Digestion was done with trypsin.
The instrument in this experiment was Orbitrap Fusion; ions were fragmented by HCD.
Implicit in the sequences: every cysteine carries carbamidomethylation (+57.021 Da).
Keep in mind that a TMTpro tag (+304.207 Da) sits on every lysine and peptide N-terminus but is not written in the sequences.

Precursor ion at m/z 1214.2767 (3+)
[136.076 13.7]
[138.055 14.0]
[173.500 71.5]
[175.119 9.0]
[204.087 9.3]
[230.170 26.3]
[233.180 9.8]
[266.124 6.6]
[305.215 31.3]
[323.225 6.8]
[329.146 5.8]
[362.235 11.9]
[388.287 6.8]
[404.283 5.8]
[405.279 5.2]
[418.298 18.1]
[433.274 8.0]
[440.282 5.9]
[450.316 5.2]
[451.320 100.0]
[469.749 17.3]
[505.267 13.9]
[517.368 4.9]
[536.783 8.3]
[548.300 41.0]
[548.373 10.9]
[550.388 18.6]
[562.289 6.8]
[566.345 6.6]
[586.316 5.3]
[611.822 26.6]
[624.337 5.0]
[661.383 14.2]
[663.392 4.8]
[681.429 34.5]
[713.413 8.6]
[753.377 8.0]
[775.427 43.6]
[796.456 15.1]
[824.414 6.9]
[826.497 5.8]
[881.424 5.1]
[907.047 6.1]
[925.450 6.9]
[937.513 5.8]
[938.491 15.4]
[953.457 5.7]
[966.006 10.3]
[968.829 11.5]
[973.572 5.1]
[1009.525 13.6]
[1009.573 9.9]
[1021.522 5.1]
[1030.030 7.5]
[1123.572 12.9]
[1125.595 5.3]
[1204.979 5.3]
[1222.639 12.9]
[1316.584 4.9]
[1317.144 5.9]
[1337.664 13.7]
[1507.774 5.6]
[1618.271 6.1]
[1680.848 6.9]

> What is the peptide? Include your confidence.
GADINYANVDGLTALHQACIDDNVDMVK
Probability correct: 99%

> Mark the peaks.
  136.076 imm Y
  266.124 internal-HQ
  305.215 cleaved tag
  329.146 internal-NVD
  362.235 b1
  405.279 a2
  433.274 b2
  451.320 y1
  548.300 b3
  550.388 y2
  661.383 b4
  681.429 y3
  775.427 b5
  796.456 y4
  938.491 b6
  1009.525 b7
  1009.573 y6
  1123.572 b8
  1222.639 b9
  1337.664 b10
  1507.774 b12

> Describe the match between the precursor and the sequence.
The error is -2.1 ppm, given a calculated m/z of 1214.2792.

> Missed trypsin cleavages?
Zero missed sites.

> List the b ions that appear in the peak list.
b1, b2, b3, b4, b5, b6, b7, b8, b9, b10 and b12.

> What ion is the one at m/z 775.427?
m/z 775.427 is identified as b5, representing the first 5 residues (GADIN), charge 1+.